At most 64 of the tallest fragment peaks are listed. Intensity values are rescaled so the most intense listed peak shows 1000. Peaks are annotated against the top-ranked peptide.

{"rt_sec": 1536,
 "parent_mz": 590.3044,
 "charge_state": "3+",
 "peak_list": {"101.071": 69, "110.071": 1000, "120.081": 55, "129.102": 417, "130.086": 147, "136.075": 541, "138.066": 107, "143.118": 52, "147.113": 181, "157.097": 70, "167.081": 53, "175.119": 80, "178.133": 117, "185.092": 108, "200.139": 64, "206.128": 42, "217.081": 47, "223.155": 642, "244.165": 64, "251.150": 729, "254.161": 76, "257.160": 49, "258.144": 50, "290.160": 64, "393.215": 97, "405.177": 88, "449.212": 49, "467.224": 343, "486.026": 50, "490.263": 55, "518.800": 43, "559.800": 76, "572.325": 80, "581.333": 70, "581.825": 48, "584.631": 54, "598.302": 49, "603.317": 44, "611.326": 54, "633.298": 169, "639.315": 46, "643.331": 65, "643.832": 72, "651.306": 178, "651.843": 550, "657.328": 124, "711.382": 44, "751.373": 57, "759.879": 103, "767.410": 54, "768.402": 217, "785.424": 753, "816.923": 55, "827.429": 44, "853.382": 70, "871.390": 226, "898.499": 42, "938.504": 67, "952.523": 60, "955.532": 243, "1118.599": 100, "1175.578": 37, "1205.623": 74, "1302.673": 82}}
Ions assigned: 147.113 y(1) | 785.424 y(6) | 393.215 y(6)^2+ | 898.499 y(7) | 955.532 y(8) | 1118.599 y(9) | 559.800 y(9)^2+ | 1205.623 y(10) | 603.317 y(10)^2+ | 1302.673 y(11) | 651.843 y(11)^2+ | 759.879 y(13)^2+ | 251.150 b(2) | 467.224 b(4) | 651.306 b(6) | 871.390 b(8) | 129.102 y(1)-H2O | 130.086 y(1)-NH3 | 257.160 y(2)-H2O | 258.144 y(2)-NH3 | 767.410 y(6)-H2O | 768.402 y(6)-NH3 | 938.504 y(8)-NH3 | 643.331 y(11)-NH3^2+ | 751.373 y(13)-NH3^2+ | 449.212 b(4)-H2O | 633.298 b(6)-H2O | 853.382 b(8)-H2O | 223.155 a(2) | 584.631 precursor-NH3^3+ | 157.097 int. PS-CO | 167.081 int. PS-H2O | 185.092 int. PS | 217.081 int. TD | 254.161 int. PR | 405.177 int. PSYG | 639.315 int. PREQQ | 101.071 Imm-Q | 110.071 Imm-H | 136.075 Imm-Y | 643.832 y(11)-NH3^2+ isotope
Assignment: HLTDPSYGIPREQQK
Est. probability: 99%
Mass error: +0.6 ppm; Matched intensity: 85%; Backbone bonds with an ion: 8 of 14; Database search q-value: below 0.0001; Organism: Homo sapiens; Observed mass: 1767.891 Da; Stretches of unproven order: H1-L2, T3-D4, P10-Q14

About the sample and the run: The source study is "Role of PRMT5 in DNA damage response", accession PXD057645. Sample: Homo sapiens. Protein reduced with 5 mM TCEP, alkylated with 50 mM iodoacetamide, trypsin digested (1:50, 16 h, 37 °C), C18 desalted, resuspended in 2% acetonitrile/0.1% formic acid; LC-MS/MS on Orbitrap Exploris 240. Recorded for this sample: treatment: untreated. The enzyme used for digestion was trypsin. Measured on Orbitrap Exploris 240 (HCD).